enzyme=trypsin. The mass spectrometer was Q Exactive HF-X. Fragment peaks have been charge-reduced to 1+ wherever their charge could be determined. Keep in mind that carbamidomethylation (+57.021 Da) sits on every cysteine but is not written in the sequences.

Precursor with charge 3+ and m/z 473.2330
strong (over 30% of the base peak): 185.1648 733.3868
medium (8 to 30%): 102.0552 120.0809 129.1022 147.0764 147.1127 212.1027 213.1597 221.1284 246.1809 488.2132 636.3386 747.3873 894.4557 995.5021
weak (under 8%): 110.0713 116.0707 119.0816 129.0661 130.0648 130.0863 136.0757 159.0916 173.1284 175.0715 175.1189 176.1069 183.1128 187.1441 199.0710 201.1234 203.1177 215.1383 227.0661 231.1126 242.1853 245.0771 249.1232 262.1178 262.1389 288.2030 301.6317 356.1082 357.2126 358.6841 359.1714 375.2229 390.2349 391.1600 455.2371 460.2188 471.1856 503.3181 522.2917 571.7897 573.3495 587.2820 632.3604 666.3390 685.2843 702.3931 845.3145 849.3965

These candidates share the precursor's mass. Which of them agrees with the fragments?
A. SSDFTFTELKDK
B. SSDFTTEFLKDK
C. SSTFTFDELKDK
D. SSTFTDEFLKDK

C, which is SSTFTFDELKDK.

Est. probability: 99%
Peak labels:
y1: 147.11
y2: 262.14
y3: 390.23
y4: 503.32
y5: 632.36
y6: 747.39
y7: 894.46
y8: 995.50
y9(2+): 571.79
b2: 175.07
y1-18: 129.10
y1-17: 130.09
a2: 147.08
internal LKD: 357.21
imm(E): 102.06
imm(F): 120.08